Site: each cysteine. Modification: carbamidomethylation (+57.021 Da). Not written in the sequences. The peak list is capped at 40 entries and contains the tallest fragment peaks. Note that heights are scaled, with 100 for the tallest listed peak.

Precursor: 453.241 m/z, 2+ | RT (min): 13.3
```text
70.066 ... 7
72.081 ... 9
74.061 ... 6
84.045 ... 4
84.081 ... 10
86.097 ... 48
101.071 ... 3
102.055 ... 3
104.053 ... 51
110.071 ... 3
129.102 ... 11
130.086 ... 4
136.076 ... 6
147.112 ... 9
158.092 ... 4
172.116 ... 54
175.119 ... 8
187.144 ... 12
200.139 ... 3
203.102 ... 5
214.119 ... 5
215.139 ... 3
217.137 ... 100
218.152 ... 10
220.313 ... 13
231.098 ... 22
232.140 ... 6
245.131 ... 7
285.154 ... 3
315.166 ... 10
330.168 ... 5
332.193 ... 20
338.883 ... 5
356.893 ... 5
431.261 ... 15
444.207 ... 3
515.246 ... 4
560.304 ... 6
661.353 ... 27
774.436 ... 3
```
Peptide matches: {"MITEVNAK": "99%"}
Chemical formula: C38H68N10O13S
Matched intensity: 78%
Cleavages seen: 7 of 7
Protein: Eukaryotic translation initiation factor 3 subunit A (RPG1, P38249)
Measured neutral mass: 904.467 Da
Order not shown by the fragments: none
Assigned peaks: a2 at 217.137; M immonium at 104.053; L/I immonium at 86.097; y6 at 661.353; int. TE at 231.098; y3 at 332.193; y4 at 431.261; int. IT-CO at 187.144; y1-H2O at 129.102; K-NH3 immonium at 84.081; y2 at 218.152; y3-NH3 at 315.166; y1 at 147.112; V immonium at 72.081; b2 at 245.131; y5 at 560.304; T immonium at 74.061; int. VN at 214.119; int. TEV at 330.168; int. TE-CO at 203.102; E-H2O immonium at 84.045; y1-NH3 at 130.086; E immonium at 102.055; y2-H2O at 200.139; int. IT at 215.139; y7 at 774.436; int. VNA at 285.154; int. TEVN at 444.207

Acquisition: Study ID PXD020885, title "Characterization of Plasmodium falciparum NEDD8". Sample organism: Saccharomyces cerevisiae. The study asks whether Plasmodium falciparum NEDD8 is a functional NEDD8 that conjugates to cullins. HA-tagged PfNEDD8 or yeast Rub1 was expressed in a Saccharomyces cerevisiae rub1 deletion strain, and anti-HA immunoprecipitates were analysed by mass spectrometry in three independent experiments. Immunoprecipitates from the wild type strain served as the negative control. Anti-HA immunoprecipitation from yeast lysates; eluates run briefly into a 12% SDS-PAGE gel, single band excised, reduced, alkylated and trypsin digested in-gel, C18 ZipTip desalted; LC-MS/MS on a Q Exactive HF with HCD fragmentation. Sample details: strain: BY4741; material: anti-HA immunoprecipitate of cell lysate; genotype: rub1 deletion expressing HA-tagged P. falciparum NEDD8; treatment: anti-HA immunoprecipitation; medium: YPD; extract: in-gel tryptic digest. The proteins were cleaved with trypsin. Peptides were fragmented with HCD and the spectra were recorded on Q Exactive HF.